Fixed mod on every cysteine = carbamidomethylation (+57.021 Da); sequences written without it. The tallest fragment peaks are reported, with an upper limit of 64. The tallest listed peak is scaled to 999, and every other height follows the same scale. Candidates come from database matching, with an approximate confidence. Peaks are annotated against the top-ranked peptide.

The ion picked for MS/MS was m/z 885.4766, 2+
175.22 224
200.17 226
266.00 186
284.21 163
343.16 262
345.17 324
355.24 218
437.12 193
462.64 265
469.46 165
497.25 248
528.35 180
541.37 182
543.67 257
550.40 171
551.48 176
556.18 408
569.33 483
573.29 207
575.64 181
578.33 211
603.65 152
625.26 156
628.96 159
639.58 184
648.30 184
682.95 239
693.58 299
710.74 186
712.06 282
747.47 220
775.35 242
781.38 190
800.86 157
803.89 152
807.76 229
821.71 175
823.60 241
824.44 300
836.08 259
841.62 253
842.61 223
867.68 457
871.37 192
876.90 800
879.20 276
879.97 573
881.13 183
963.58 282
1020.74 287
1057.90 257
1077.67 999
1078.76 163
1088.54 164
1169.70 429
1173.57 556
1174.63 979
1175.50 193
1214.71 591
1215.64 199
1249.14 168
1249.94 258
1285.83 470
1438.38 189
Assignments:
y1 +R 175.22
y3 +AP 343.16
y5 +PE 569.33
y9 963.58
y10 +G 1020.74
y11 +G 1077.67
y12 +H 1214.71
y13 +A 1285.83
y14²⁺ +H 712.06
y15²⁺ +A 747.47
b5 556.18
b6 +H 693.58
b11 1088.54
a5 528.35
precursor-H2O²⁺ 876.90
y11 13C 1078.76
y12 13C 1215.64
Peptide: YLAHAHGGPLALPEAPR - firm
Calculated mass: 1768.9373 Da | Backbone bonds with an ion: 11 of 16 | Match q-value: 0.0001 | Protein match: Glutathione S-transferase family protein (KEC54_16700, A0AAX3WDA6) | Location: 73-89 | Protein's organism: Methylorubrum extorquens

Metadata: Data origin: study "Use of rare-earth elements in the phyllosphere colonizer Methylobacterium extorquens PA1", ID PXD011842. The analysed material came from Methylorubrum extorquens PA1. Experimental condition: strain: PA1; material: bacterial cells. Digestion of the proteins employed trypsin. Instrument: Orbitrap Fusion (fragmentation by HCD). MS2 resolution: low (0.5 m/z tolerance).